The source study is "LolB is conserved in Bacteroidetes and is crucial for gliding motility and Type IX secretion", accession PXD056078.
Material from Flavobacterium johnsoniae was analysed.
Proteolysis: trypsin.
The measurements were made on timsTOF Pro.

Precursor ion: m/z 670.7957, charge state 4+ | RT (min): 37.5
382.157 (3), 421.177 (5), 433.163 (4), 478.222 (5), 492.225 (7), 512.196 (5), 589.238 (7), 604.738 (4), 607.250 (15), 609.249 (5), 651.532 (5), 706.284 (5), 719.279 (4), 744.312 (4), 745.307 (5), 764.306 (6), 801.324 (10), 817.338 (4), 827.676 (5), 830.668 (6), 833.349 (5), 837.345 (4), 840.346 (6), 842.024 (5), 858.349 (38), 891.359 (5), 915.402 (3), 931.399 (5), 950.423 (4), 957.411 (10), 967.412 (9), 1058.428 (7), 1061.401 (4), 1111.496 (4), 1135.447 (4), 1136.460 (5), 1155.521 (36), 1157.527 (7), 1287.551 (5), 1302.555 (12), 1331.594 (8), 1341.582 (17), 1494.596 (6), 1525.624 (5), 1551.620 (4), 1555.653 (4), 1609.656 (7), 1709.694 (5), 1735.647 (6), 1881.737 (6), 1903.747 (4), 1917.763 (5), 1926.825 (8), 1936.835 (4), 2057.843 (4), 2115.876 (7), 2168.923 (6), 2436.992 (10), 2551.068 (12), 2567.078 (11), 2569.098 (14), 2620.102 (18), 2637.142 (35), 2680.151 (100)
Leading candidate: LGGSYFNQTASTEFPTVGGHDAMDR + a sodium ion in place of a proton (+21.982 Da) (site open)
How sure: tentative, 40%
Precursor neutral mass: 2679.154 Da
Marked peaks:
  478.222 b5
  492.225 y4
  589.238 y5-H2O
  607.250 y5
  744.312 y6
  801.324 y7
  837.345 y23³⁺
  840.346 y8-H2O
  858.349 y8
  950.423 b9-H2O
  957.411 y9
  1155.521 y11
  1936.835 b19
  2567.078 y24
  2680.151 prec